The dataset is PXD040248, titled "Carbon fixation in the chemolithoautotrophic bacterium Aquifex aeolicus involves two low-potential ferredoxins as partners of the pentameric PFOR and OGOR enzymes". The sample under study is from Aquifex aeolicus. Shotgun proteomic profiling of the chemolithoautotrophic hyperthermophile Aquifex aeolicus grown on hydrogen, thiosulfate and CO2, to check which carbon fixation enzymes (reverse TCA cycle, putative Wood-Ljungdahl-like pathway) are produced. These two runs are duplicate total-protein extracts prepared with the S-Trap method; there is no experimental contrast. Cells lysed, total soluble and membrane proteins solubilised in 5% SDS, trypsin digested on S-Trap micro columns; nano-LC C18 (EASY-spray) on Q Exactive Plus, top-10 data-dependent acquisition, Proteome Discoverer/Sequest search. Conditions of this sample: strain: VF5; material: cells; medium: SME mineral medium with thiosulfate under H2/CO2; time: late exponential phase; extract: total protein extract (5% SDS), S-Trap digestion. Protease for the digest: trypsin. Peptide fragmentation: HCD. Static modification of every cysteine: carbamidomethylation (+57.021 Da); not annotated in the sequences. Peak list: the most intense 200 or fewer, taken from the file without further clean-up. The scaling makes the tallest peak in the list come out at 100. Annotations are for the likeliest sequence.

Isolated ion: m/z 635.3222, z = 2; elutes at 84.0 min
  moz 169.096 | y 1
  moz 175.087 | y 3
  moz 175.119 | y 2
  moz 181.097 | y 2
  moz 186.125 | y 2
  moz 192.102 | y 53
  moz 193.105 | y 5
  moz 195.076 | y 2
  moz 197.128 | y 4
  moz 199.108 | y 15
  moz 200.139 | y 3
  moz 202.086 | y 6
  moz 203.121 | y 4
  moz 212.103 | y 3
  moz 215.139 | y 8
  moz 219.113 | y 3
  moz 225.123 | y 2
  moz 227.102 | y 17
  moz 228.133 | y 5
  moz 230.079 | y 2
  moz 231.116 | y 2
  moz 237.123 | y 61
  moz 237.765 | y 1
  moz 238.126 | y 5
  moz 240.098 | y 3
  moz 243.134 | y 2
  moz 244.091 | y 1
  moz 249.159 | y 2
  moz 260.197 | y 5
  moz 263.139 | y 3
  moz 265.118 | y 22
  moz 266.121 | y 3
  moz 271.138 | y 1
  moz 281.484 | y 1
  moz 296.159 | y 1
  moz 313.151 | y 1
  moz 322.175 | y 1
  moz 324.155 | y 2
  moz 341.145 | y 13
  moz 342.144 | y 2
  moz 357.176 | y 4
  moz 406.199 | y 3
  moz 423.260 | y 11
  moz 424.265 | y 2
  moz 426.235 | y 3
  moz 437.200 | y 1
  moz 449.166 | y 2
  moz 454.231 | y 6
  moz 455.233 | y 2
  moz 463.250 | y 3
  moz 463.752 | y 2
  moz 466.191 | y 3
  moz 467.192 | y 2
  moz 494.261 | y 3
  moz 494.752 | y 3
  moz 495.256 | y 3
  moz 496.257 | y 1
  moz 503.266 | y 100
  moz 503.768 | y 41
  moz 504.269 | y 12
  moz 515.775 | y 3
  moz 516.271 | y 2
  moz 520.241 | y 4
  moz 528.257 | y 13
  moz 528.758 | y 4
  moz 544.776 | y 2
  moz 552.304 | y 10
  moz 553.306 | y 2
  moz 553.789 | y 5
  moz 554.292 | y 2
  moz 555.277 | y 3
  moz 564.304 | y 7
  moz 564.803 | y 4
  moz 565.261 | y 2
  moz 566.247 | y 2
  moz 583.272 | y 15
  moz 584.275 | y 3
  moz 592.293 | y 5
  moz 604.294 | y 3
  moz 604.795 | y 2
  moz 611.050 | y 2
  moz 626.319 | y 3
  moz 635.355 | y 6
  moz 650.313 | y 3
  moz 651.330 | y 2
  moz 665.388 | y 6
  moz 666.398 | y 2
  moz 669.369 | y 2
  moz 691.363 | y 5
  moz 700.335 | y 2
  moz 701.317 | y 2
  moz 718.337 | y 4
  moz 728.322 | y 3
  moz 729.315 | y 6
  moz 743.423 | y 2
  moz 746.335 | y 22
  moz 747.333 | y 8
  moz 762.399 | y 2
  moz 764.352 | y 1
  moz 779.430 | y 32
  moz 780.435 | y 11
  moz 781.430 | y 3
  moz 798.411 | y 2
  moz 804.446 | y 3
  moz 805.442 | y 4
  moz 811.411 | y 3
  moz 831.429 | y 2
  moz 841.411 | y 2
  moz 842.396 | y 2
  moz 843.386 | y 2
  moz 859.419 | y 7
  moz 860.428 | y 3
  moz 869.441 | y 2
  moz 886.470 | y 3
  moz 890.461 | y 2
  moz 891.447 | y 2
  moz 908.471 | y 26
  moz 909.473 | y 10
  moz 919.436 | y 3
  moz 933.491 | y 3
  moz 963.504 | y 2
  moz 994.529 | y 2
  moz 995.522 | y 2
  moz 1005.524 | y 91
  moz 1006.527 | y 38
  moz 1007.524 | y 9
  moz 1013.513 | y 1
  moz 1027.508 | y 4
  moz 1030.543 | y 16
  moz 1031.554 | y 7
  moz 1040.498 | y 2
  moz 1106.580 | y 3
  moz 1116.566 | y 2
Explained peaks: int TP-H2O = 181.097, int TP = 199.108, int NL-CO = 200.139, int LE-CO = 215.139, int LE-H2O = 225.123, int PE = 227.102, int NL = 228.133, a2 = 237.123, a2 13C = 238.126, int LE = 243.134, int EN = 244.091, y2 = 260.197, b2 = 265.118, b2 13C = 266.121, int PEN = 341.145, int ENL = 357.176, int LEY = 406.199, y3 = 423.260, y3 13C = 424.265, int PENL = 454.231, int PENL 13C = 455.233, y8-H2O^2 = 494.261, y8-NH3^2 = 494.752, y8-NH3^2 13C = 495.256, y8^2 = 503.266, y8^2 13C = 503.768, y8^2 13C2 = 504.269, int NLEY = 520.241, y4 = 552.304, y4 13C = 553.306, y9^2 = 553.789, y9^2 13C = 554.292, int PENLE = 583.272, int PENLE 13C = 584.275, precursor-H2O^2 = 626.319, y5 = 665.388, y5 13C = 666.398, b6-H2O = 700.335, b6-NH3 = 701.317, b6 = 718.337, int PENLEY = 746.335, int PENLEY 13C = 747.333, y6-NH3 = 762.399, y6 = 779.430, y6 13C = 780.435, y7-H2O = 890.461, y7-NH3 = 891.447, y7 = 908.471, y7 13C = 909.473, y8 = 1005.524, y8 13C = 1006.527, y8 13C2 = 1007.524, y9 = 1106.580
Possible peptides:
#1 YTPENLEYIK: confident, 99%
Calculated monoisotopic mass: 1268.6289 Da
Intensity explained: 70%
Bond coverage: 8 of 9
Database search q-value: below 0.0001
Protein: DUF72 domain-containing protein (aq_1408, O67407)
Residues: 120-129
Protein's organism: Aquifex aeolicus
Measured neutral mass: 1268.630 Da